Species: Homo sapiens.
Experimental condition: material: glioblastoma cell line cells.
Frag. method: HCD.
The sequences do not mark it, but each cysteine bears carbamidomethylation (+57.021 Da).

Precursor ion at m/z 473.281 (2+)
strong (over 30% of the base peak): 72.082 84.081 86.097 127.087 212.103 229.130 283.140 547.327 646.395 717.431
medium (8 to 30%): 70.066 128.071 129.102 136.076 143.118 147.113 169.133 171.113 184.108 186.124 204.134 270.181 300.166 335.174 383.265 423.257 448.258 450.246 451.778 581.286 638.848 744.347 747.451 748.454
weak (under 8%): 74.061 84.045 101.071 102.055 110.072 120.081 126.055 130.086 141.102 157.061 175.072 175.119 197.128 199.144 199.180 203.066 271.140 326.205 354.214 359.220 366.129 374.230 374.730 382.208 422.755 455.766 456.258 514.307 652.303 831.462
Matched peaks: 72.08 = Imm-V | 84.08 = Imm-K-NH3 | 86.10 = Imm-L/I | 129.10 = y1-H2O | 130.09 = y1-NH3 | 143.12 = AV-CO internal | 147.11 = y1 | 171.11 = AV internal | 186.12 = y2-H2O | 199.14 = VV internal | 204.13 = y2 | 212.10 = b2-NH3 | 229.13 = b2 | 270.18 = AVV internal | 283.14 = b3-NH3 | 300.17 = b3 | 335.17 = y3 | 359.22 = y7++ | 382.21 = b4-NH3 | 383.27 = AVVL internal | 448.26 = y4 | 547.33 = y5 | 646.40 = y6 | 717.43 = y7
Best hit: (+43.01)-GKAVVLMGK [high, 98%]
Modified residues: carbamylation on the N-terminus
Formula: C41H76N12O11S
Explained intensity: 67%
Protein: Large ribosomal subunit protein uL10 (RPLP0, P05388)
Organism: Homo sapiens
Neutral mass: 944.547 Da